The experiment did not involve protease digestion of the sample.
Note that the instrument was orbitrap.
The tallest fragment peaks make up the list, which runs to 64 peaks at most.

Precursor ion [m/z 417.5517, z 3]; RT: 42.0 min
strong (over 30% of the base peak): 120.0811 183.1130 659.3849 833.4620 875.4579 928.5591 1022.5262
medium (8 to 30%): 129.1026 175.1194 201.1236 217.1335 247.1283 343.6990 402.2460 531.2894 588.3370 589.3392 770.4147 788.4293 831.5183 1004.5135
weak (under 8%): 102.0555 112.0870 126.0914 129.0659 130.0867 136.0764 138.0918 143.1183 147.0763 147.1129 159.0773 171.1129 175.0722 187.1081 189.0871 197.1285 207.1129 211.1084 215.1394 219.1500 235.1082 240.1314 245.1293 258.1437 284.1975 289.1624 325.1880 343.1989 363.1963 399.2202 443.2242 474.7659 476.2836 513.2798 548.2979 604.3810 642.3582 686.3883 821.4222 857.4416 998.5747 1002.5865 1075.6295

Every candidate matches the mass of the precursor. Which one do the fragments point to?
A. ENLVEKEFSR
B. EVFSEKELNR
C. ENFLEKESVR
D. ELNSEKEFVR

B (EVFSEKELNR).

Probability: 99%
Fragment ions:
y_1	175.1194
y_2	289.1624
y_3	402.2460
y_4	531.2894
y_5	659.3849
y_6	788.4293
y_7	875.4579
y_8	1022.5262
y_4-H2O	513.2798
y_5-NH3	642.3582
y_6-H2O	770.4147
y_7-H2O	857.4416
y_8-H2O	1004.5135
b_2-H2O	211.1084
a_1	102.0555
a_2	201.1236
FS-CO internal	207.1129
FS internal	235.1082
EK internal	258.1437
imm(R-NH3)	112.0870
imm(F)	120.0811